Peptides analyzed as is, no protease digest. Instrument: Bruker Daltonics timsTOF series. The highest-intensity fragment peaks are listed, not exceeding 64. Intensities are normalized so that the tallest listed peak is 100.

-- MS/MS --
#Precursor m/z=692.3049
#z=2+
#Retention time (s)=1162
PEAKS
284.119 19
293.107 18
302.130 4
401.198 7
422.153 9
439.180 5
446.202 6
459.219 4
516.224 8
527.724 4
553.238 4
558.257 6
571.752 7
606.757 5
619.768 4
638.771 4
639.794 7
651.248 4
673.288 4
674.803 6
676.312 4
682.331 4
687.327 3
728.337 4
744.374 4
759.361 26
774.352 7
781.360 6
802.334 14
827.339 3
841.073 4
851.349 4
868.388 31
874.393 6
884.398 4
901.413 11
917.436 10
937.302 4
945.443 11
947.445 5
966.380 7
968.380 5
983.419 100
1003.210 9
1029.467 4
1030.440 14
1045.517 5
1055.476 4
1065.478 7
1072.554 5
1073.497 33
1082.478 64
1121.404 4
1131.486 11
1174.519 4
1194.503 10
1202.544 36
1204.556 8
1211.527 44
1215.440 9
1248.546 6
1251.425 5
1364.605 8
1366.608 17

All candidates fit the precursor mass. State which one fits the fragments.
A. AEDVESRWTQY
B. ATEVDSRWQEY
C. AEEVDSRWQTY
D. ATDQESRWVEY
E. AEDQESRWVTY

B
b and y ions matched in the spectrum: 1 for A, 13 for B, 1 for C, 3 for D and 1 for E.

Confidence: 0.99
Peak annotations: 439.180: y3, 781.360: y5, 868.388: y6, 983.419: y7, 1082.478: y8, 1211.527: y9, 302.130: b3, 401.198: b4, 516.224: b5, 759.361: b7, 945.443: b8, 1073.497: b9, 1202.544: b10, 293.107: y2-H2O, 422.153: y3-NH3, 851.349: y6-NH3, 966.380: y7-NH3, 1065.478: y8-NH3, 1194.503: y9-NH3, 284.119: b3-H2O, 1055.476: b9-H2O, 917.436: a8